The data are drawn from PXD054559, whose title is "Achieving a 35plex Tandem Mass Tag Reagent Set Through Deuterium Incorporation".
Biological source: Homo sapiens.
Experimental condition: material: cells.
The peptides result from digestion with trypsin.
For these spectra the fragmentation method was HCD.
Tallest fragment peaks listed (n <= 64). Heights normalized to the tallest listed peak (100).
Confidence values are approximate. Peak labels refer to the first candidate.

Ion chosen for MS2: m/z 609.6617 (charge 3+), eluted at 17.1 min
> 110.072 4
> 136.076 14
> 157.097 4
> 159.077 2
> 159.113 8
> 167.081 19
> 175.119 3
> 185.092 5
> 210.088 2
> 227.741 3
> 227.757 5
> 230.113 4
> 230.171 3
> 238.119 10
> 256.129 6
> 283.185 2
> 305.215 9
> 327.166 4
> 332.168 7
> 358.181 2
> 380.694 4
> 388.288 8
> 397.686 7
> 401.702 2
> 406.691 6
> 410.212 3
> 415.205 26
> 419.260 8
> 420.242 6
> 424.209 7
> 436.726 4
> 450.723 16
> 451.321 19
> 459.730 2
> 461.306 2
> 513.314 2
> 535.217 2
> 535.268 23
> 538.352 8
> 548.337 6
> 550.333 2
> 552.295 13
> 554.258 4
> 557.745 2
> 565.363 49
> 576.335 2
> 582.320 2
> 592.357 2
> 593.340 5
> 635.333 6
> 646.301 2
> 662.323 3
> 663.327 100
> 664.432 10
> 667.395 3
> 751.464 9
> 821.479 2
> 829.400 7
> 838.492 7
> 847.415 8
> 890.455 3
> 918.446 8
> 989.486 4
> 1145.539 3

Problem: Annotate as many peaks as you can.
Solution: 451.321: y1; 565.363: y2; 283.185: y2++; 664.432: y3; 751.464: y4; 838.492: y5; 420.242: b1; 535.268: b2; 663.327: b3; 847.415: b5; 918.446: b6; 989.486: b7; 548.337: y2-NH3; 646.301: b3-NH3; 829.400: b5-H2O; 1145.539: b9-H2O; 635.333: a3; 890.455: a6; 157.097: int. PS-CO; 159.077: int. SA; 167.081: int. PS-H2O; 185.092: int. PS; 230.113: int. SAA; 238.119: int. PSA-H2O; 256.129: int. PSA; 327.166: int. PSAA; 305.215: cleaved tag

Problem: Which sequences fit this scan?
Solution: (+304.21)-DDQPSAASSVNK(+304.21), 99%

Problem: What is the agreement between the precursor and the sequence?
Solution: m/z (calc) = 609.6628; error = -1.9 ppm.

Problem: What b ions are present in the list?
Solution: b1, b2, b3, b5, b6 and b7.

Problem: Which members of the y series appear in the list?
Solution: y1, y2, y3, y4 and y5.

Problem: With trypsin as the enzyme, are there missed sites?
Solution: No missed cleavages.